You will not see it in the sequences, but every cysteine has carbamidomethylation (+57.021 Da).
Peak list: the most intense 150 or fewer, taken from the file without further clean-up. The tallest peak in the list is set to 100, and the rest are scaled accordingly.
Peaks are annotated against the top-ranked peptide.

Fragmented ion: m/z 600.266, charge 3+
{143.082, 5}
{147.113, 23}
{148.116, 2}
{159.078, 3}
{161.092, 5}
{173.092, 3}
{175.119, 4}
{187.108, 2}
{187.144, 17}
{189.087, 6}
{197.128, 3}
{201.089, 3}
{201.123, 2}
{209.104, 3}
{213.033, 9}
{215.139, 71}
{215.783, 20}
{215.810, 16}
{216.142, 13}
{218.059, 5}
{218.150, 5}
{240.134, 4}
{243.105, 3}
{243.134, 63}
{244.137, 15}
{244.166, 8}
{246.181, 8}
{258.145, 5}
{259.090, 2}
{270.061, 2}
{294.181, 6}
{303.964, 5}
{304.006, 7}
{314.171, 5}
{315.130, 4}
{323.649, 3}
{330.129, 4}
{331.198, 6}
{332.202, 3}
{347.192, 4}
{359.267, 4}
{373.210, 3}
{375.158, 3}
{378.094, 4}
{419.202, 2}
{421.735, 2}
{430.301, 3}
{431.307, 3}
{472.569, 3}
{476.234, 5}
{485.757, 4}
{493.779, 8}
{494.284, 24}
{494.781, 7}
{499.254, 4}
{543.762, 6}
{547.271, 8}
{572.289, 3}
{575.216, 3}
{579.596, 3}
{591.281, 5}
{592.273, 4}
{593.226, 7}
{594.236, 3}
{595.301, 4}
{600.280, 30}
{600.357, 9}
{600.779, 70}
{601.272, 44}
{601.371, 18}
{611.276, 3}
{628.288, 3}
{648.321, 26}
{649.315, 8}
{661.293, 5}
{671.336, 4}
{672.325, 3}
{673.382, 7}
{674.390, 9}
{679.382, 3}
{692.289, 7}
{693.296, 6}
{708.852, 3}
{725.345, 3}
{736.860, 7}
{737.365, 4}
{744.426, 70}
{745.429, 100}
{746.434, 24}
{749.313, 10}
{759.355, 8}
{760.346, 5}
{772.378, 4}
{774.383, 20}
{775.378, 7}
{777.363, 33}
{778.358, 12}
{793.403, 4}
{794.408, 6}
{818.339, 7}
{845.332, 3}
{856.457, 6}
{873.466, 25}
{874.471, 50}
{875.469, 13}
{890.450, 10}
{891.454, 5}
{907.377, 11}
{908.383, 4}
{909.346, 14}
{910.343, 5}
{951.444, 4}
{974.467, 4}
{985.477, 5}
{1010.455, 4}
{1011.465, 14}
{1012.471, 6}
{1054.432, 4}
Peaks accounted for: 147.11 -> y1; 218.15 -> y2; 347.19 -> y3; 476.23 -> y4; 547.27 -> y5; 648.32 -> y6; 777.36 -> y7; 890.45 -> y8; 593.23 -> b5; 692.29 -> b6; 749.31 -> b7; 375.16 -> b7²⁺; 909.35 -> b8; 201.12 -> y2-NH3; 759.36 -> y7-H2O; 575.22 -> b5-H2O; 148.12 -> y1 isotope; 693.30 -> b6 isotope; 891.45 -> y8 isotope; 910.34 -> b8 isotope
Putative IDs:
* KM(+15.99)DDSVGCLETAEEAK	very strong, 99%
Modifications: oxidation on M2
Elemental formula: C71H119N19O31S2
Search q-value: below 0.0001
Stretches of unproven order: K1-S5

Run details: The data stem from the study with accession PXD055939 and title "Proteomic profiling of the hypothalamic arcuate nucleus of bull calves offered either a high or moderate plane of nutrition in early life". The biological material was derived from Bos taurus. Experimental condition: material: hypothalamic arcuate nucleus. The sample was digested using trypsin. MS2 spectra: HCD, acquired on Q Exactive HF.